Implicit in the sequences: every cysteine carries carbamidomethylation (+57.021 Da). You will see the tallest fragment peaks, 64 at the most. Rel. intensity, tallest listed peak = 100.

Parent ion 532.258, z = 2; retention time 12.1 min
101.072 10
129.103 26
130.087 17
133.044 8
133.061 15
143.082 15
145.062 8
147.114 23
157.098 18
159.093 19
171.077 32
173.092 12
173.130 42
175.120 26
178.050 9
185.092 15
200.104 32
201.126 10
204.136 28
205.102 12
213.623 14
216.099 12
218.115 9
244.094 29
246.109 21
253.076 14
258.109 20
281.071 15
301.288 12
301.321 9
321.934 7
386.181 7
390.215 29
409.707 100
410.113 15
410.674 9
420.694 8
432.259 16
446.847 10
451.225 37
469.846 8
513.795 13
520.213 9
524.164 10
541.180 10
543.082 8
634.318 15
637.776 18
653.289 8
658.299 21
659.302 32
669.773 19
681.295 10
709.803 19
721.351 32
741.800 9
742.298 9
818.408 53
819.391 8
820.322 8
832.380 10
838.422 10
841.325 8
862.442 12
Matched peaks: 175.12 [y1 +R], 432.26 [y4 +AVS], 634.32 [y6 +SD], 721.35 [y7 +S], 818.41 [y8 +P], 409.71 [y8²⁺], 145.06 [b2 +SG], 246.11 [b3 +T], 451.23 [y9-H2O²⁺], 218.12 [a3]
Top candidate: SGTPSSDAVSR
Estimated probability: 0.99
Share of listed intensity explained: 28%
Bonds covered: 6 of 10
Protein's organism: Homo sapiens
Neutral mass: 1062.501 Da
Residues whose order the peaks leave open: S1-G2, S6-D7, A8-S10

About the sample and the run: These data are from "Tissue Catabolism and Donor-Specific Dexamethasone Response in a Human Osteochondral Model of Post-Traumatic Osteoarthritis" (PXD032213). The sample was taken from Homo sapiens. Sample conditions: material: explant culture medium; clinical group: normal (Collins grade 0-1); treatment: mechanical injury + TNF-alpha/IL-6/sIL-6R; dose: 60% strain impact; 25 ng/mL TNF-alpha + 50 ng/mL IL-6 + 250 ng/mL sIL-6R; time: pooled medium days 3-21; medium: low-glucose phenol red-free DMEM. Peptides were generated by digestion with trypsin. Instrument: Q Exactive HF-X (fragmentation by HCD).